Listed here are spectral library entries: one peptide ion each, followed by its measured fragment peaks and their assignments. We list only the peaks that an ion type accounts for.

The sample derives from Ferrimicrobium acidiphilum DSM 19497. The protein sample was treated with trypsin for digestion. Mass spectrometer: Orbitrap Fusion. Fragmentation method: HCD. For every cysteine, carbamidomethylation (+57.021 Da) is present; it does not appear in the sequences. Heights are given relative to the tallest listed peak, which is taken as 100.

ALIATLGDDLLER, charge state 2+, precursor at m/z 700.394
157.134 / 12 [a2]
185.129 / 19 [b2]
298.213 / 18 [b3]
369.249 / 7 [b4]
452.290 / 13 [b5-18]
470.301 / 12 [b5]
565.375 / 9 [b6-18]
645.359 / 9 [y5]
760.386 / 15 [y6]
817.408 / 100 [y7]
930.495 / 54 [y8]
1031.538 / 74 [y9]
1084.575 / 9 [y10-18]
1102.577 / 63 [y10]
1215.662 / 13 [y11]
Probability correct: 99%

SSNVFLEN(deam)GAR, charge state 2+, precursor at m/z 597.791
120.081 / 2 [Imm-F]
129.066 / 2 [GA internal]
147.076 / 2 [a2]
175.072 / 4 [b2]
175.119 / 2 [y1]
186.123 / 7 [NV-28 internal]
214.119 / 2 [NV internal]
261.120 / 2 [a3]
271.103 / 2 [b3-18]
289.114 / 16 [b3]
303.178 / 17 [y3]
360.189 / 10 [a4]
361.188 / 3 [NVF internal]
388.183 / 11 [b4]
418.204 / 10 [y4]
518.231 / 2 [b5-17]
535.256 / 2 [b5]
547.249 / 17 [y5]
660.333 / 41 [y6]
789.392 / 3 [y7-18]
807.401 / 100 [y7]
906.470 / 19 [y8]
1020.508 / 8 [y9]
Probability correct: 99%

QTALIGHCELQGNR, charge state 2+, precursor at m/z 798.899
230.112 / 3 [b2]
301.149 / 3 [b3]
386.240 / 2 [a4]
397.209 / 2 [b4-17]
414.235 / 6 [b4]
474.239 / 2 [y4]
507.233 / 2 [y8^2]
535.749 / 3 [y9^2]
587.327 / 2 [y5]
592.286 / 4 [y10^2]
648.829 / 4 [y11^2]
684.345 / 8 [y12^2]
734.873 / 3 [y13^2]
789.896 / 41 [precursor-18^2]
790.390 / 100 [precursor-17^2]
876.402 / 8 [y7]
993.452 / 2 [b9-17]
1013.461 / 8 [y8]
1070.479 / 37 [y9]
1183.563 / 15 [y10]
1296.641 / 5 [y11]
1367.682 / 4 [y12]
Probability correct: 99%